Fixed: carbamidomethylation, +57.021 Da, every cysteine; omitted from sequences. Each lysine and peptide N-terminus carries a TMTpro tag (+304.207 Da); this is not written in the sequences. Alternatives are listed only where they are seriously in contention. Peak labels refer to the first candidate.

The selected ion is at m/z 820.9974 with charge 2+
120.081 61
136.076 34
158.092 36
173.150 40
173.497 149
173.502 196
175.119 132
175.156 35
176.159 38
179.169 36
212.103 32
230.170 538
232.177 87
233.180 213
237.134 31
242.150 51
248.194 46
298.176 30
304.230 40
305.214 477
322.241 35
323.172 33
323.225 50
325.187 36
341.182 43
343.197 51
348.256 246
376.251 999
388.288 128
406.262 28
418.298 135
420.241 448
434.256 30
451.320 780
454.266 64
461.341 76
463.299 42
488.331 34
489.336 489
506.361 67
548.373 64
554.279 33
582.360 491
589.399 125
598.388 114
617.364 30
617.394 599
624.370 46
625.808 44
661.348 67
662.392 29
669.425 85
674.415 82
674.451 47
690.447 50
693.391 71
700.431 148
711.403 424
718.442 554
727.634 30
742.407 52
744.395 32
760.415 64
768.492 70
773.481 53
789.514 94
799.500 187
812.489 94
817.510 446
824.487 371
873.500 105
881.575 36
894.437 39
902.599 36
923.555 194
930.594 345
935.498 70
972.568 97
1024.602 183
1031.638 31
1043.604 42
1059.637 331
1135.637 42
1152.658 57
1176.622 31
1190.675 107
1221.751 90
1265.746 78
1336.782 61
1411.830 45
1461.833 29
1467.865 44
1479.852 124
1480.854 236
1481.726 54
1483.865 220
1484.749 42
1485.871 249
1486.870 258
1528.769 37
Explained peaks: y1 at 451.32; y2 at 582.36; y3 at 711.40; y4 at 824.49; y5 at 923.56; y6 at 1024.60; y7 at 1152.66; y8 at 1265.75; b1 at 376.25; b2 at 489.34; b3 at 617.39; b4 at 718.44; b5 at 817.51; b6 at 930.59; b7 at 1059.64; b8 at 1190.68; y3-H2O at 693.39; y7-NH3 at 1135.64; y8-H2O^2 at 624.37; b4-H2O at 700.43; b5-H2O at 799.50; a1 at 348.26; a2 at 461.34; a3 at 589.40; a4 at 690.45; a5 at 789.51; a6 at 902.60; a7 at 1031.64; parent-NH3^2 at 812.49; int. LQ at 242.15; int. LQT-H2O at 325.19; int. LQT at 343.20; intact tag at 305.21
Call: ALQTVIEMK
Certainty: secure, 99%
Precursor error: -1.6 ppm; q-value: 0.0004

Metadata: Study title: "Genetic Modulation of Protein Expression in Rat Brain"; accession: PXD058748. The sample analysed here came from Rattus norvegicus. Experimental condition: material: whole brain. The protein sample was treated with trypsin for digestion. Mass spectrometer: Orbitrap Fusion. Fragmentation method: HCD.